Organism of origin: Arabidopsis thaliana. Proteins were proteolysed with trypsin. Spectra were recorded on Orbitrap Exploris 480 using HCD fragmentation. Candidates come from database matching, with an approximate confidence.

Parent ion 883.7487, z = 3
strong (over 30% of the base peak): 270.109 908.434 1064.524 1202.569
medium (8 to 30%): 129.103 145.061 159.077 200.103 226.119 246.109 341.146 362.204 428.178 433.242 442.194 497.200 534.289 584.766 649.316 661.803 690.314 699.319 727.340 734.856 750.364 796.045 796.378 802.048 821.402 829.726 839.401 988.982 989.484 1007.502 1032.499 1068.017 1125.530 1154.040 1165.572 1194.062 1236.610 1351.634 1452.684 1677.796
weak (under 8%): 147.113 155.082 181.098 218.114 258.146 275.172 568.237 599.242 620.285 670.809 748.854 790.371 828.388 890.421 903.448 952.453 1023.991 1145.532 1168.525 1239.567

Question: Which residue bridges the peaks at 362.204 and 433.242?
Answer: It works out to 71.038, which fits alanine (A) (residue mass 71.037).

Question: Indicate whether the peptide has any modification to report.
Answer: No modifications to list.

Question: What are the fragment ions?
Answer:
  147.113 y(1) +K
  275.172 y(2) +Q
  362.204 y(3) +S
  433.242 y(4) +A
  534.289 y(5) +T
  649.316 y(6) +D
  750.364 y(7) +T
  821.402 y(8) +A
  908.434 y(9) +S
  1007.502 y(10) +V
  1064.524 y(11) +G
  1165.572 y(12) +T
  1236.610 y(13) +A
  1351.634 y(14) +D
  1452.684 y(15) +T
  1677.796 y(17) +PQ
  839.401 y(17)^2
  903.448 y(18)^2 +K
  988.982 y(20)^2 +GN
  1032.499 y(21)^2 +S
  1068.017 y(22)^2 +A
  1125.530 y(23)^2 +D
  1154.040 y(24)^2 +G
  1202.569 y(25)^2 +P
  802.048 y(25)^3
  145.061 b(2) +SG
  246.109 b(3) +T
  129.103 y(1)-H2O
  258.146 y(2)-NH3
  890.421 y(9)-H2O
  989.484 y(10)-H2O
  1023.991 y(21)-NH3^2
  1145.532 y(24)-NH3^2
  1194.062 y(25)-NH3^2
  497.200 b(6)-H2O
  568.237 b(7)-H2O
  218.114 a(3)
  155.082 int(PG)
  159.077 int(GT)
  226.119 int(PQ)
  270.109 int(PGD)
  341.146 int(PGDA)
  428.178 int(PGDAS)
  442.194 int(PQTD)

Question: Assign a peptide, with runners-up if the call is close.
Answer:
  SGTPGDASGNKPQTDATGVSATDTASQK (confidence 0.99)